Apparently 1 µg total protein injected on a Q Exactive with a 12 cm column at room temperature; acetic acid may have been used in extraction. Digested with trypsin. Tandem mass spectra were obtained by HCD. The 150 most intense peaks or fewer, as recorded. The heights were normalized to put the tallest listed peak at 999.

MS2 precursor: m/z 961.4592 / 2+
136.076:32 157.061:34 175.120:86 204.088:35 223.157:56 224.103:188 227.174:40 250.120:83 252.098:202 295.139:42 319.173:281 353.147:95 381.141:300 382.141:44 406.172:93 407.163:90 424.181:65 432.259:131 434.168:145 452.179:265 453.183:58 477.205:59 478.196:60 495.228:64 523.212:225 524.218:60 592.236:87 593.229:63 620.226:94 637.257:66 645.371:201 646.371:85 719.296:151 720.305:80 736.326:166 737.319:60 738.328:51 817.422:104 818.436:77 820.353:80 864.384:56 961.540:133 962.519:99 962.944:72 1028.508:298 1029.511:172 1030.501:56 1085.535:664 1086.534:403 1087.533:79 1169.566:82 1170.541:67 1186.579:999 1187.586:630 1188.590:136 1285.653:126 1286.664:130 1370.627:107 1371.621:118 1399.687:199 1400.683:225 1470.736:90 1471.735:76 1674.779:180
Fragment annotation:
1186.579	y_12
1085.535	y_11
1187.586	y_12 13C
1086.534	y_11 13C
381.141	b_4
1028.508	y_10
319.173	y_3
452.179	b_5
1400.683	y_14 13C
523.212	b_6
252.098	b_3
645.371	y_6
1399.687	y_14
224.103	a_3
1029.511	y_10 13C
736.326	b_8
719.296	b_8-NH3
434.168	b_5-H2O
1188.590	y_12 13C2
432.259	y_4
1286.664	y_13 13C
1285.653	y_13
817.422	y_8
353.147	a_4
620.226	b_7-NH3
1470.736	y_15
175.120	y_1
646.371	y_6 13C
1169.566	y_12-NH3
720.305	b_8-NH3 13C
820.353	b_9-NH3
1087.533	y_11 13C2
1471.735	y_15 13C
637.257	b_7
424.181	a_5
524.218	b_6 13C
453.183	b_5 13C
382.141	b_4 13C
Call: N(-17.03)GPEAANVTGPNGDNVIGSR, probability 0.70 / something unlisted, probability 0.30
Precursor neutral mass: 1920.904 Da